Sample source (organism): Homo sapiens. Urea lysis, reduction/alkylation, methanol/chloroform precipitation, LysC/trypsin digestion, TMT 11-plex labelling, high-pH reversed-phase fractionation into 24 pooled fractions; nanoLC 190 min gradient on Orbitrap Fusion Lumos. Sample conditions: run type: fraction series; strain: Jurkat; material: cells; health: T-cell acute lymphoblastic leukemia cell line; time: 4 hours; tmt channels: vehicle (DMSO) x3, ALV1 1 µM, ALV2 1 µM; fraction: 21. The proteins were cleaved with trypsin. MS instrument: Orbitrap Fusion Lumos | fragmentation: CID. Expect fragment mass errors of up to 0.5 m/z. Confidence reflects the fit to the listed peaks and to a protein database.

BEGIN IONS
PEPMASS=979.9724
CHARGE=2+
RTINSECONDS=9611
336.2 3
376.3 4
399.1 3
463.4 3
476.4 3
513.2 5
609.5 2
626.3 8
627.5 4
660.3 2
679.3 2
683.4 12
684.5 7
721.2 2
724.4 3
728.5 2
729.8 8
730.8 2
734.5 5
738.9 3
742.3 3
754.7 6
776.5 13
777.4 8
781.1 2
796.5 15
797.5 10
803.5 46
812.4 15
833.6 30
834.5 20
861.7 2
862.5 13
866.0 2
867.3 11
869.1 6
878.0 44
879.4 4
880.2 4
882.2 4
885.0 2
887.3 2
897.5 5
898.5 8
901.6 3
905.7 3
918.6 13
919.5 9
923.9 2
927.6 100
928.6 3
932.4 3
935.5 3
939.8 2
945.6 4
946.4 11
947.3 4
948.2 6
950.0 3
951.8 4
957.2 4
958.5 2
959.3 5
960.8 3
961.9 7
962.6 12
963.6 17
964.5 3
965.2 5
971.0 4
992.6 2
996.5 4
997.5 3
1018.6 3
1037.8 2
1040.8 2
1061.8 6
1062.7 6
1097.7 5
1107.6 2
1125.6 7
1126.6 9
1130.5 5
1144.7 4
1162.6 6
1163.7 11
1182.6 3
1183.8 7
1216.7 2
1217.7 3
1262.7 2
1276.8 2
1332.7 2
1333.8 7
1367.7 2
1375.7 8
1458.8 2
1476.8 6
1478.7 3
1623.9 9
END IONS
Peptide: [TMT6plex]-FVEEQGPNSSATFMVS
Probability: 0.90
PTMs: a TMT 6/10/11-plex tag on the N-terminus | Elemental formula: C83[13C]4H132N19[15N]O29S | Monoisotopic mass: 1957.9294 Da | Precursor mass error: +0.4 ppm | Matched intensity: 10% | Cleavages seen: 8 of 15 | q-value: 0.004 | Species: Homo sapiens | Neutral mass: 1957.930 Da | Termini: one end was not made by the enzyme | Order not fixed by the main ion series: F1-V2, G6-N8, S10-A11, M14-S16
Fragment annotation:
ion	m/z
y3	336.2
b2	476.4
y7-H2O	724.4
b4	734.5
y7	742.3
b5	862.5
b6-H2O	901.6
y11	1097.7
b8	1130.5
b9	1217.7
b11	1375.7
b12-H2O	1458.8
b12	1476.8
b13	1623.9